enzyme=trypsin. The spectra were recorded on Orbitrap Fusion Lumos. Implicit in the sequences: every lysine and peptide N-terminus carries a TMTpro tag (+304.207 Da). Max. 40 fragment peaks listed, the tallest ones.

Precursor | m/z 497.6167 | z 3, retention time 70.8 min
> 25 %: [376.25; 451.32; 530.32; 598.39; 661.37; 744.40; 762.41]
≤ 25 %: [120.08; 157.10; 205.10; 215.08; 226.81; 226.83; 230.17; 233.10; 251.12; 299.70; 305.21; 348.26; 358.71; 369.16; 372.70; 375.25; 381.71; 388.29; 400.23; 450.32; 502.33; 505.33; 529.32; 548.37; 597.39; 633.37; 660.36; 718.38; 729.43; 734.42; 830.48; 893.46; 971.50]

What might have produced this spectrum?
APGMTMFK
Est. probability: 0.99

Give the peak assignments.
mz,ion
376.25,b1
451.32,y1
598.39,y2
530.32,b3
661.37,b4
762.41,b5
744.40,b5-H2O
120.08,F immonium
633.37,a4
729.43,y3
305.21,tag ion
348.26,a1
205.10,int. MT-CO
233.10,int. MT
299.70,y2++
734.42,a5
830.48,y4
893.46,b6
502.33,a3
215.08,int. MT-H2O

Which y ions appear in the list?
y1, y2, y3 and y4.

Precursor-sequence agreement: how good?
0.0 ppm, based on a calculated m/z of 497.6167.

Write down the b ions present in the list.
b1, b3, b4, b5 and b6.

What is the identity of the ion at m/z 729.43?
Identity of m/z 729.43: y3 - the last 3 residues (MFK), charge 1+.